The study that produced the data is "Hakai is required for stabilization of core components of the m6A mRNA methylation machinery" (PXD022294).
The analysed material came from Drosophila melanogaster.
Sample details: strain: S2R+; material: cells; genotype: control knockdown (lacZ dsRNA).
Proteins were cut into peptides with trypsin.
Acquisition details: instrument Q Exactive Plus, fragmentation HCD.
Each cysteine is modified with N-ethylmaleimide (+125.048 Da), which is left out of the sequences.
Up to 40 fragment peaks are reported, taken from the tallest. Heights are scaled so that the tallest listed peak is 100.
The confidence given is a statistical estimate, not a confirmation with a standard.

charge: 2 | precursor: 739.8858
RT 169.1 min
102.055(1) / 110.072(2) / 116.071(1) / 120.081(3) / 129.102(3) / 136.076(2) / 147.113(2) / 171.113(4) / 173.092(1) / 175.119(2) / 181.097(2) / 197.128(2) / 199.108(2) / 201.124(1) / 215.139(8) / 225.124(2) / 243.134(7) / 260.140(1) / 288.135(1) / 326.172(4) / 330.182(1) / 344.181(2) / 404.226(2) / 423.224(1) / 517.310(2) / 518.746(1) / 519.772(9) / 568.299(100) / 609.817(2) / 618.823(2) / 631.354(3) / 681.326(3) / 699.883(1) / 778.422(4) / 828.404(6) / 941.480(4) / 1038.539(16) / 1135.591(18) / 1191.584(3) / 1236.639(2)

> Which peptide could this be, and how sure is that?
ELTPPYFNLATGR
Reliability: high, 99%
Other possibilities: none close

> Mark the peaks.
102.055 a1, 120.081 imm. F, 136.076 imm. Y, 171.113 int. TP-CO, 173.092 int. AT, 175.119 y1, 181.097 int. TP-H2O, 199.108 int. TP, 215.139 a2, 225.124 b2-H2O, 243.134 b2, 326.172 b3-H2O, 344.181 b3, 404.226 y4, 423.224 b4-H2O, 517.310 y5, 519.772 y9²⁺, 568.299 y10²⁺, 609.817 y11-H2O²⁺, 618.823 y11²⁺, 631.354 y6, 778.422 y7, 941.480 y8, 1038.539 y9, 1135.591 y10, 1236.639 y11

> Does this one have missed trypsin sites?
No.

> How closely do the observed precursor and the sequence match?
Calculated m/z 739.8855 implies an error of +0.4 ppm.

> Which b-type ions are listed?
b2 and b3.